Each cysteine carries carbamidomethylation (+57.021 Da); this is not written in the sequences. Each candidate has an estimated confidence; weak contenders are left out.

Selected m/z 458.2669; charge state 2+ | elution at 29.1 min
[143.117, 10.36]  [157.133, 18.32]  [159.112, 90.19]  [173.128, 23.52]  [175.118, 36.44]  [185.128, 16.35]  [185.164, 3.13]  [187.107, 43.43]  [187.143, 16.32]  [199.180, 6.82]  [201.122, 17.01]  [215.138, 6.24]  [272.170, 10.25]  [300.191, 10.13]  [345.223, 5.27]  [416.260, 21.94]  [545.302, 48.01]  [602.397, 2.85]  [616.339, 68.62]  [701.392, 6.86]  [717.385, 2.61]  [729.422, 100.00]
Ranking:
  SVLAQ(deam)AVAR - 99%
Modified residues: deamidation on Q5 | Formula: C39H70N12O13 | Mass error: +0.8 ppm | Matched intensity: 81% | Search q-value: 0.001
Ion assignments:
ion	m/z
y1	175.118
y3	345.223
y4	416.260
y5	545.302
y6	616.339
y7	729.422
b2	187.107
b3	300.191
a2	159.112
internal-LA-28	157.133
internal-LA	185.128

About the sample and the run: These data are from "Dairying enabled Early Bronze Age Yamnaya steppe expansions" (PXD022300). Ancient dental calculus from individuals of the western Eurasian steppe, from the Eneolithic to the Late Bronze Age, was analysed by shotgun palaeoproteomics. The aim was to detect dietary milk proteins and their animal source, and to test whether dairying began at the start of the Early Bronze Age. Each run is one individual's calculus extract. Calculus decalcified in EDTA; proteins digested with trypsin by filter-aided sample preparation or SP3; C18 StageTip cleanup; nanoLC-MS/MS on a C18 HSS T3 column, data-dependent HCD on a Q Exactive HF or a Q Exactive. Sample conditions: organism: Homo sapiens; material: dental calculus (ancient). The proteins had been digested by trypsin. Acquisition instrument: Q Exactive HF.